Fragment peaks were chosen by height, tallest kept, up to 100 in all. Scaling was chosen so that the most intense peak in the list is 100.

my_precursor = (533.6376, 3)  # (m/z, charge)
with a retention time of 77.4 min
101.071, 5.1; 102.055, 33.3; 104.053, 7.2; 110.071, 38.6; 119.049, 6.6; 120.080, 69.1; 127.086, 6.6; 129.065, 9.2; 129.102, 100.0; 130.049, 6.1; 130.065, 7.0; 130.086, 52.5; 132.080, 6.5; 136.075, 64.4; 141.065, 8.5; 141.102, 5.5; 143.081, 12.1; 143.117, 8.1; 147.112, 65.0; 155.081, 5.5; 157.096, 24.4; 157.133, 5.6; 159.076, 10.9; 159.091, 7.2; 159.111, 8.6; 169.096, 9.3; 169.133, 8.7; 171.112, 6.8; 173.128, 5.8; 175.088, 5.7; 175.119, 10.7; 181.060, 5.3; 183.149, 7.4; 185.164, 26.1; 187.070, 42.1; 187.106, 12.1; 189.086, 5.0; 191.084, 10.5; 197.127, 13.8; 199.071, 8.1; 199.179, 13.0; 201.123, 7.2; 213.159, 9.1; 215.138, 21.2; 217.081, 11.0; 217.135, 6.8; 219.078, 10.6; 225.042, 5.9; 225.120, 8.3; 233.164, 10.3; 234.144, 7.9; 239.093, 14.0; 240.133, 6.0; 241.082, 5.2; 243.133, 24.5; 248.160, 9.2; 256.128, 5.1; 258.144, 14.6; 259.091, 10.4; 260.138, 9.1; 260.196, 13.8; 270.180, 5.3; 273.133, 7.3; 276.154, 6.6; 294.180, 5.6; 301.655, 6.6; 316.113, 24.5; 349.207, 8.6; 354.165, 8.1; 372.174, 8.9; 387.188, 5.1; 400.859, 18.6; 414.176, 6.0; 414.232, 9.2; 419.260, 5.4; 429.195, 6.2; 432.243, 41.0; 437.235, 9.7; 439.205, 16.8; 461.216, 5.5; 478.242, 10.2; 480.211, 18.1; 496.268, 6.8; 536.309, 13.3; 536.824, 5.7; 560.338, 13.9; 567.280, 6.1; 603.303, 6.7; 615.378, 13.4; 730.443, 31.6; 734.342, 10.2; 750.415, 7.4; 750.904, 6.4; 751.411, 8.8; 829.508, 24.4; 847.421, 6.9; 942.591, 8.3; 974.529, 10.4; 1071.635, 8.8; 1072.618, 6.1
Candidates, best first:
  VGEEIEIVGIKP(ox)TAK, probability 65%
Fragment assignments: 147.112 is y1, 432.243 is y4, 560.338 is y5, 730.443 is y7, 829.508 is y8, 942.591 is y9, 1071.635 is y10, 750.415 is y14^2, 157.096 is b2, 130.086 is y1-NH3, 201.123 is y2-NH3, 414.232 is y4-H2O, 129.102 is a2, 258.144 is a3, 270.180 is internal IVG, 316.113 is internal GEE, 354.165 is internal EEI-H2O, 372.174 is internal EEI, 429.195 is internal GEEI, 102.055 is imm(E)

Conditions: The digest was prepared with trypsin. Spectra from Q Exactive, fragmentation method HCD.